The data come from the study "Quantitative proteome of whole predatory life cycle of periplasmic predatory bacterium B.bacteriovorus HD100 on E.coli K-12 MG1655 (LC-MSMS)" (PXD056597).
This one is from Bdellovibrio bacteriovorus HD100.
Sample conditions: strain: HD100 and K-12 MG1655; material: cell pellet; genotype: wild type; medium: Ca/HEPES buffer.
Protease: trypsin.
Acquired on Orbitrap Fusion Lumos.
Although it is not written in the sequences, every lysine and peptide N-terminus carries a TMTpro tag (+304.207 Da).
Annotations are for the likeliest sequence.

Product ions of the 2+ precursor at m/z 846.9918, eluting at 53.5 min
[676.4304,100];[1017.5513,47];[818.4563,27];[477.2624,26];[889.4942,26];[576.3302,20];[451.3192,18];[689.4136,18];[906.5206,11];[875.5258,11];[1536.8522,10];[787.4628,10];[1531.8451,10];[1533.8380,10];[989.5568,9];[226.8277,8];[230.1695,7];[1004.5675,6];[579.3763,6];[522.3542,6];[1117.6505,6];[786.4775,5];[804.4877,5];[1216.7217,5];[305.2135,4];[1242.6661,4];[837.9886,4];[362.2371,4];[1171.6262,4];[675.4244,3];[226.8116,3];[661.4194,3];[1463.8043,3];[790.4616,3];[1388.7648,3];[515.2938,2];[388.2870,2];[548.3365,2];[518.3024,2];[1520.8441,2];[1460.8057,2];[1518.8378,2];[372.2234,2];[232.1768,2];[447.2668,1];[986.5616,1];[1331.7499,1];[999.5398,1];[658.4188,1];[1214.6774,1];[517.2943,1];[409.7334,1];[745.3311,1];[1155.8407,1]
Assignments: 451.3192 [y1 +K], 522.3542 [y2 +A], 579.3763 [y3 +G], 676.4304 [y4 +P], 804.4877 [y5 +Q], 875.5258 [y6 +A], 1004.5675 [y7 +E], 1117.6505 [y8 +L], 1216.7217 [y9 +V], 1331.7499 [y10 +D], 362.2371 [b1 +G], 477.2624 [b2 +D], 576.3302 [b3 +V], 689.4136 [b4 +L], 818.4563 [b5 +E], 889.4942 [b6 +A], 1017.5513 [b7 +Q], 1171.6262 [b9 +PG], 1242.6661 [b10 +A], 658.4188 [y4-H2O], 787.4628 [y5-NH3], 986.5616 [y7-H2O], 999.5398 [b7-H2O], 548.3365 [a3], 661.4194 [a4], 790.4616 [a5], 989.5568 [a7], 837.9886 [p-H2O^2+], 305.2135 [whole tag]
Best match: GDVLEAQPGAK (0.90)
Mods: only the fixed ones | Theoretical neutral mass: 1691.9703 Da | Share of listed intensity explained: 80% | Residues whose order the peaks leave open: none